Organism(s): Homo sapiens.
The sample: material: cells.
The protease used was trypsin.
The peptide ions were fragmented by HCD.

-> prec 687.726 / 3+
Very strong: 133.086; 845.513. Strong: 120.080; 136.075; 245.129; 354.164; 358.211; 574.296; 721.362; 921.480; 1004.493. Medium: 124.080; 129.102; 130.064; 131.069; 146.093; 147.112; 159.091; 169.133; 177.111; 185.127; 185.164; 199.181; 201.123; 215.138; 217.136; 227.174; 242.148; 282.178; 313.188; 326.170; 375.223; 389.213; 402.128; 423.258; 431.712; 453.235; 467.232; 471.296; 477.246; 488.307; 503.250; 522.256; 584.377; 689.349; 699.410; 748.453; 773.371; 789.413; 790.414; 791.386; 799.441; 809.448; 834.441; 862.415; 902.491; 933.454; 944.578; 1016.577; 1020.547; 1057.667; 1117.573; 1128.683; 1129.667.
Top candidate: EHPLWQAAAIVPFLLLDK, 99%
PTMs: none | Molecular formula: C100H153N23O24 | Matched intensity: 44% | Backbone bonds with an ion: 11 of 17
Fragment matches: 120.080: immonium F, 129.102: y1-H2O, 147.112: y1, 159.091: immonium W, 358.211: internal PFL, 375.223: y3, 423.258: y7^2+, 431.712: b7^2+, 467.232: b8^2+, 471.296: internal PFLL, 477.246: b4, 488.307: y4, 584.377: internal PFLLL, 699.410: internal PFLLLD, 748.453: y6, 773.371: b6-H2O, 791.386: b6, 845.513: y7, 862.415: b7, 933.454: b8, 944.578: y8, 1004.493: b9, 1057.667: y9, 1117.573: b10